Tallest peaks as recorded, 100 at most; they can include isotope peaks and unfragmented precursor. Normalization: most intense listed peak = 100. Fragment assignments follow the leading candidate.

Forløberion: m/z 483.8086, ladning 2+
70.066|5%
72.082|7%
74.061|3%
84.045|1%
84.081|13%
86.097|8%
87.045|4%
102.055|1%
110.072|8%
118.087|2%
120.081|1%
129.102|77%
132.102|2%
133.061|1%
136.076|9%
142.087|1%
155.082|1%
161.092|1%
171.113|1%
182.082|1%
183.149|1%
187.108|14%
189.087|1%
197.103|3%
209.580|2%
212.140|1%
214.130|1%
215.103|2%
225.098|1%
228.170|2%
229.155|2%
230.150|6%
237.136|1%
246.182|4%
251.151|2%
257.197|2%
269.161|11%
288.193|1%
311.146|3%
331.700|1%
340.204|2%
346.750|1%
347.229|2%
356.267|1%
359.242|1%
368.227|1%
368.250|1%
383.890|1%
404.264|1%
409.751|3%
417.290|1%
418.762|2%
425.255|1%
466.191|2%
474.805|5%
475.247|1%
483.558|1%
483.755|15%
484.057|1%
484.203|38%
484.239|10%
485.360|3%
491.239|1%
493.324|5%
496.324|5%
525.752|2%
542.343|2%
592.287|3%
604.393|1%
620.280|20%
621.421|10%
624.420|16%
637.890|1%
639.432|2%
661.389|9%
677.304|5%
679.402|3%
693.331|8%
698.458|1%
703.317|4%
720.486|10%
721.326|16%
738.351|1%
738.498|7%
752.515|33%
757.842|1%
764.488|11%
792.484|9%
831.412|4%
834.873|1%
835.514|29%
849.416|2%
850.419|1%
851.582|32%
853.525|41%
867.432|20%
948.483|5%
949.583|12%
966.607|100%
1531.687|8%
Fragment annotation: [(132.102, "y1"), (269.161, "y2"), (368.227, "y3"), (496.324, "y4"), (624.420, "y5"), (752.515, "y6"), (851.582, "y7"), (215.103, "b2"), (698.458, "b6"), (835.514, "b7"), (251.151, "y2-H2O"), (368.250, "y6-NH3 2+"), (409.751, "b7-NH3 2+"), (187.108, "a2"), (474.805, "precursor-H2O 2+"), (966.607, "precursor"), (356.267, "int(VKK)"), (493.324, "int(KKVH)"), (72.082, "imm(V)"), (84.081, "imm(K-NH3)"), (86.097, "imm(L/I)"), (110.072, "imm(H)")]
Peptide candidates:
  DVKKKVHL (prob. 99%)
PTMs: none | Chemical formula: C44H79N13O11 | Monoisotopic mass: 965.6022 Da | Share of listed intensity explained: 40% | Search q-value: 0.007 | Neutral mass: 965.603 Da
Probable co-eluting peptide: GRYGGETKV (2+), giving y1 118.087, b2 214.130, y2 246.182, y3 347.229, b5 491.239, b6 620.280, b7 721.326, b8 849.416

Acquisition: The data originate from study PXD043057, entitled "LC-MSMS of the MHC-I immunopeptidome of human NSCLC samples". Organism(s): Homo sapiens. Sample conditions: material: lung tumor tissue; clinical group: non-small cell lung carcinoma; extract: MHC class I immunoprecipitation (W6/32), eluted peptides. Prep note: protease digestion skipped. These spectra were measured on orbitrap.